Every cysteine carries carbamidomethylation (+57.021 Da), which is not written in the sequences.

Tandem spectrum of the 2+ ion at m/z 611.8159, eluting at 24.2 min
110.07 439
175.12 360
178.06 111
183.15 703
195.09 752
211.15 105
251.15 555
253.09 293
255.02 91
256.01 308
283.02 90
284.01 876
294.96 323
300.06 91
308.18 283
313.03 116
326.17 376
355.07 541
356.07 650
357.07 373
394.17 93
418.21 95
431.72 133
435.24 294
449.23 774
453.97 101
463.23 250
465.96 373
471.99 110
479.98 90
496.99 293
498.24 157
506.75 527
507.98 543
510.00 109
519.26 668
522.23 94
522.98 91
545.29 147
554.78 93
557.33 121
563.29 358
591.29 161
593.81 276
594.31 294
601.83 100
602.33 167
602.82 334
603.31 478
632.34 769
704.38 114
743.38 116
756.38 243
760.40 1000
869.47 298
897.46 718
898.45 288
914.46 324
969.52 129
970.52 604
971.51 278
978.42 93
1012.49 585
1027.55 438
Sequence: PLDHQITNER
Assignment confidence: secure, 99%
Modified residues: none | Monoisotopic mass: 1221.6102 Da | Explained intensity: 47% | Bond coverage: 8 of 9 | Neutral mass: 1221.617 Da
What each peak is: 110.07 imm H, 175.12 y1, 183.15 a2, 211.15 b2, 253.09 int. DH, 326.17 b3, 418.21 y3, 435.24 a4, 449.23 y7++, 463.23 b4, 498.24 y8-NH3++, 506.75 y8++, 519.26 y4, 554.78 y9-NH3++, 563.29 y9++, 591.29 b5, 602.82 precursor-H2O++, 603.31 precursor-NH3++, 632.34 y5, 704.38 b6, 743.38 y6-NH3, 760.40 y6, 897.46 y7, 1012.49 y8

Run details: Sample source (organism): Homo sapiens. The fragments were produced by HCD.